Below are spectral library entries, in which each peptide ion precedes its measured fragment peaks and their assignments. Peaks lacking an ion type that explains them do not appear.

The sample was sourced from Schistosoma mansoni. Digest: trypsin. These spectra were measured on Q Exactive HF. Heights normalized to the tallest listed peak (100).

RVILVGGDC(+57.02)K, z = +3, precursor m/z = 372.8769
84.081	10	imm K-NH3
86.097	51	imm L/I
87.055	1	internal GG-CO
88.039	3	imm D
115.050	3	internal GG
120.081	46	b2-NH3^2
129.102	11	y1-H2O
130.086	6	y1-NH3
133.043	7	imm C(cam)
147.112	10	y1
228.182	3	a2
230.077	4	internal GGD
239.150	1	b2-NH3
240.099	1	y4^2
256.176	6	b2
289.132	6	y2-H2O
290.116	4	y2-NH3
307.143	33	y2
333.085	1	internal GDC(+57.02)
341.265	21	a3
351.249	1	b3-H2O
369.259	41	b3
390.106	2	internal GGDC(+57.02)
422.170	5	y3
454.349	55	a4
479.191	6	y4
482.344	100	b4
536.212	52	y5
635.278	9	y6
Reliability: very strong, 99%

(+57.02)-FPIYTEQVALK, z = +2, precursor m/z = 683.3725
101.071	2	imm Q
120.080	7	imm F
129.102	10	y1-H2O
130.086	6	y1-NH3
136.075	9	imm Y
147.113	9	y1
177.102	100	a1
183.149	35	internal PI-CO
211.144	15	internal PI
228.134	2	internal QV
240.098	1	internal EQ-H2O
249.160	4	internal IY-CO
258.108	2	internal EQ
260.196	6	y2
265.118	2	internal YT
274.154	9	a2
277.155	1	internal IY
284.197	1	internal VAL
299.170	2	internal QVA
302.150	6	b2
331.234	9	y3
359.156	6	internal TEQ
374.207	4	internal PIY
415.233	3	b3
428.213	3	internal EQVA
430.300	9	y4
458.224	4	internal TEQV
475.255	3	internal PIYT
522.218	5	internal YTEQ
558.361	6	y5
578.298	1	b4
604.299	3	internal PIYTE
687.403	7	y6
732.356	10	internal PIYTEQ
788.449	31	y7
790.383	2	b6-H2O
808.385	2	b6
933.503	3	y8-H2O
936.447	6	b7
951.512	97	y8
1035.505	2	b8
1064.596	45	y9
1161.647	35	y10
Reliability: strong, 85%

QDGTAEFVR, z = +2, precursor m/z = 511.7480
72.081	25	imm V
74.060	31	imm T
84.045	13	imm E-H2O
101.071	31	a1
102.055	5	imm E
120.081	3	imm F
145.060	8	internal DG-CO
158.092	13	y1-NH3
173.055	6	internal DG
173.091	4	internal TA
175.118	39	y1
256.093	12	internal DGT-H2O
274.104	4	internal DGT
274.187	5	y2
384.151	4	b4-H2O
421.255	46	y3
550.297	90	y4
621.334	100	y5
722.381	55	y6
761.393	19	y7-H2O
779.403	54	y7
894.431	31	y8
Reliability: very strong, 99%